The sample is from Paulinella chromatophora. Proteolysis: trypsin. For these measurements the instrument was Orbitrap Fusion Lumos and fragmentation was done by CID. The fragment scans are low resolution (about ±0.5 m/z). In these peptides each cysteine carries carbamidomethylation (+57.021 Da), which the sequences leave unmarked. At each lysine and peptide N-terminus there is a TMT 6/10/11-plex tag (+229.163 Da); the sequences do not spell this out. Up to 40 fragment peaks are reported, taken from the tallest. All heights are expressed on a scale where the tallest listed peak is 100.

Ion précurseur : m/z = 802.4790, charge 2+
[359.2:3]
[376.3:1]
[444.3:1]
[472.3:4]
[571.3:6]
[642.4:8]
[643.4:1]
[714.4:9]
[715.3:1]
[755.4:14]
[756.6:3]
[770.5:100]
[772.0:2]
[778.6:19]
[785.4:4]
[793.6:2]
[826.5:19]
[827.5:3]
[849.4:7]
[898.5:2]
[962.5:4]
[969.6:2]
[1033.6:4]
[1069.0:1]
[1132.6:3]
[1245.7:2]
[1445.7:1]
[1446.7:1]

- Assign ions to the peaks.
    826.5 b6
  778.6 y5
  755.4 b5
  642.4 b4
  849.4 y6
  571.3 b3
  1033.6 y8
  472.3 b2
  962.5 y7
  1132.6 y9
  827.5 b6 isotope
  793.6 prec-H2O 2+
  1245.7 y10
  376.3 y1
  643.4 b4 isotope
  444.3 a2

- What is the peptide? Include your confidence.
  EIVALAPASM[Oxidation]K (prob. 99%)

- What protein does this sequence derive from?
  Actin (C5HIF7), residues 239 to 249.

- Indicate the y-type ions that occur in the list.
  y1, y5, y6, y7, y8, y9 and y10.

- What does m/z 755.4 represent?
  m/z 755.4: b5, the first 5 residues (EIVAL), charge 1+.

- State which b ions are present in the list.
  b2, b3, b4, b5 and b6.